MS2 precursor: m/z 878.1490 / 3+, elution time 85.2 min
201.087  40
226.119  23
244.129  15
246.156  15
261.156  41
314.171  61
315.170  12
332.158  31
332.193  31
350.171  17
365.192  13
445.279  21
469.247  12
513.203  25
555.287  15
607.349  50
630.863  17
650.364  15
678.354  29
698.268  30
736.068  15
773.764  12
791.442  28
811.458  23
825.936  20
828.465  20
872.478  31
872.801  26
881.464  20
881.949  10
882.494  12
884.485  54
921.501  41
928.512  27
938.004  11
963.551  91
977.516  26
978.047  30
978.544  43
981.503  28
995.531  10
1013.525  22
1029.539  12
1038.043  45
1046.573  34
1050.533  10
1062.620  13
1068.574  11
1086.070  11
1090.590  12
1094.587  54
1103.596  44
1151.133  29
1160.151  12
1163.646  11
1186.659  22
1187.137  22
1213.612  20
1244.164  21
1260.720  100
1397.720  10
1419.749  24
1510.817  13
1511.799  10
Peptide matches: {"AEIINHLADLLTDQREEILLANK": "99%"}
Modifications: none; Precursor error: +0.8 ppm; Intensity explained: 55%; Bonds covered: 14 of 22; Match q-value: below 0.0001; Residues the ladder does not order: A1-E2, A8-D9, L11-D13, Q14-E17, N22-K23
What each peak is: 261.156 y2 | 332.193 y3 | 445.279 y4 | 607.349 y10^2 | 828.465 y14^2 | 921.501 y16^2 | 978.047 y17^2 | 1046.573 y18^2 | 1103.596 y19^2 | 1160.151 y20^2 | 773.764 y20^3 | 811.458 y21^3 | 201.087 b2 | 314.171 b3 | 678.354 b6 | 791.442 b7 | 977.516 b9 | 1090.590 b10 | 1419.749 b13 | 981.503 b17^2 | 1038.043 b18^2 | 1094.587 b19^2 | 1151.133 b20^2 | 1186.659 b21^2 | 244.129 y2-17 | 315.170 y3-17 | 1029.539 b18-17^2 | 1086.070 b19-17^2 | 650.364 a6 | 872.478 prec-17^3 | 365.192 internal INH | 978.544 y17^2 M+1
Probably mixed in: VSYFPTVPGVYIVSTK [z=2] - 350.171 b3 | 963.551 y9 | 1062.620 y10 | 1260.720 y12

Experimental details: Sampled organism(s): Mus musculus. Sample conditions: strain: C57BL/6; material: jejunum enterocytes. Digestion: trypsin. Fragmentation = HCD.